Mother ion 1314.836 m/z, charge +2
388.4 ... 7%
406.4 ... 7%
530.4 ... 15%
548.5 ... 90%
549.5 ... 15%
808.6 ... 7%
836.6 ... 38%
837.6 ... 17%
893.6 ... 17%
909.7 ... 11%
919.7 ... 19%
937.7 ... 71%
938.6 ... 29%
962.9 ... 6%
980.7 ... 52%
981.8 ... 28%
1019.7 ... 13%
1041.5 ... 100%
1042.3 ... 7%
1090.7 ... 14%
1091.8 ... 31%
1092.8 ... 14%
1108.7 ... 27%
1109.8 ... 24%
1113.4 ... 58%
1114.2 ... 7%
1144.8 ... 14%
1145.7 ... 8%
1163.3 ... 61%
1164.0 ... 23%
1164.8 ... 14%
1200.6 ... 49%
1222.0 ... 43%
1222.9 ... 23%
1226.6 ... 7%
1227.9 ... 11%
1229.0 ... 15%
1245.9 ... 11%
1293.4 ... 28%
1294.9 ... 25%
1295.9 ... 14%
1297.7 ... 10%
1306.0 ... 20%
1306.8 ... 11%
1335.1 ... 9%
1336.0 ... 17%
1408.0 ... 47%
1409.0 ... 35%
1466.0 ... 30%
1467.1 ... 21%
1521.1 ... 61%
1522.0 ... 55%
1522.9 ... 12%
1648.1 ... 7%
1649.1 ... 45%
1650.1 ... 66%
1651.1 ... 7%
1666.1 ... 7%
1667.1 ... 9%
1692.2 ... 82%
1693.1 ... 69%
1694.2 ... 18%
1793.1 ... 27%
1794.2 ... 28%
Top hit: [TMTpro]-VK[TMTpro]TPEMIIQK[TMTpro]PK[TMTpro]
Probability: 0.99
Mods: a TMTpro tag on the N-terminus, a TMTpro tag on K2, a TMTpro tag on K10 and a TMTpro tag on K12 | Matched intensity: 76% | Cleavages seen: 9 of 11 | From protein: Neuroblast differentiation-associated protein AHNAK (AHNAK, Q09666) | Location: 488-499 | Protein's organism: Homo sapiens
What each peak is: 548.5: y2; 980.7: y3; 1108.7: y4; 1222.0: y5; 1335.1: y6; 1466.0: y7; 1692.2: y9; 1793.1: y10; 1113.4: y11^2; 836.6: b2; 937.7: b3; 1164.0: b5; 1294.9: b6; 1408.0: b7; 1521.1: b8; 1649.1: b9; 1041.5: b10^2; 530.4: y2-18; 962.9: y3-18; 1090.7: y4-18; 1091.8: y4-17; 919.7: b3-18; 808.6: a2; 909.7: a3; 1306.0: parent-18^2; 1306.8: parent-17^2; 549.5: y2+i; 837.6: b2+i; 938.6: b3+i; 981.8: y3+i; 1092.8: y4-17+i; 1109.8: y4+i; 1164.8: b5+i; 1222.9: y5+i; 1295.9: b6+i; 1409.0: b7+i; 1467.1: y7+i; 1522.0: b8+i; 1693.1: y9+i; 1794.2: y10+i

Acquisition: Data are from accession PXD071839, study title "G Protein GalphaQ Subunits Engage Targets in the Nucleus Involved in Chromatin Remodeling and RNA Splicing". The analysed material came from Homo sapiens. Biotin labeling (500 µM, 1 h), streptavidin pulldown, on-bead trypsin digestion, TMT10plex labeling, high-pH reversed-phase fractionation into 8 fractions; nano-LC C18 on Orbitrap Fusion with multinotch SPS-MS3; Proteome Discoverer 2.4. Recorded for this sample: strain: HEK293A; material: cells; extract: streptavidin pulldown of biotinylated proteins; multiplexed conditions: Galphaq(Q209L)-TurboID, Galphaq(wild type)-TurboID, TurboID-CaaX control. The peptides result from digestion with trypsin. Acquisition: CID on Orbitrap Fusion. MS2 resolution: low (0.5 m/z tolerance).